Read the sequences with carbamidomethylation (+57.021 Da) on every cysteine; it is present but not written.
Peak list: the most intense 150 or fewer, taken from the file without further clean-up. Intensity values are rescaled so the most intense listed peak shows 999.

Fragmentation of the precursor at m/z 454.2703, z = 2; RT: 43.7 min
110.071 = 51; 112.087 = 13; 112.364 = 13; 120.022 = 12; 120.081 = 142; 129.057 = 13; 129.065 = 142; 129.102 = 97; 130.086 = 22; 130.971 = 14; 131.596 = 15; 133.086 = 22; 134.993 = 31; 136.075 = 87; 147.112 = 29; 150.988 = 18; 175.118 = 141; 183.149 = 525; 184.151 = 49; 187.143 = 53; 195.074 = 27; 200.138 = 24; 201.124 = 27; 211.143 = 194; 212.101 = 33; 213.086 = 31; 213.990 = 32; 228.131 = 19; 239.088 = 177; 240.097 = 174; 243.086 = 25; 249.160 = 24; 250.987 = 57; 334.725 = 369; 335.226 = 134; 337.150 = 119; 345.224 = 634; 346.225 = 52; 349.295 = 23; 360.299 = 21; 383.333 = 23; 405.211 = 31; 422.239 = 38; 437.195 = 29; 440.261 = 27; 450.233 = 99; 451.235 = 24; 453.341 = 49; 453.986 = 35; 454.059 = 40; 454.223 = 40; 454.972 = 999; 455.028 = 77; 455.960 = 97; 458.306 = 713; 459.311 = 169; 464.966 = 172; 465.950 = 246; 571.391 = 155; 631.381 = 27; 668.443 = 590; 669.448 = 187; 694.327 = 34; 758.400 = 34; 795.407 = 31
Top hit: [Gln->pyro-Glu]-QQPIIGIR
Confidence: 0.99
Formula: C41H70N12O11
Precursor error: -2.9 ppm
Share of listed intensity explained: 58%
Protein match: E3 ubiquitin-protein ligase MIB1 (MIB1, Q86YT6)
Neutral mass: 906.526 Da
Ions assigned:
ion	m/z
Imm-R-NH3	112.087
y1	175.118
int(PI-CO)	183.149
int(PI-CO) isotope	184.151
int(PI)	211.143
a2	212.101
b2	240.097
y6^2	334.725
y6^2 isotope	335.226
b3	337.150
y3	345.224
y3 isotope	346.225
a4	422.239
b4	450.233
b4 isotope	451.235
y4	458.306
y4 isotope	459.311
y5	571.391
y6	668.443
y6 isotope	669.448

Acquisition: Sample species: Homo sapiens. The proteins had been digested by trypsin. Fragmentation by HCD.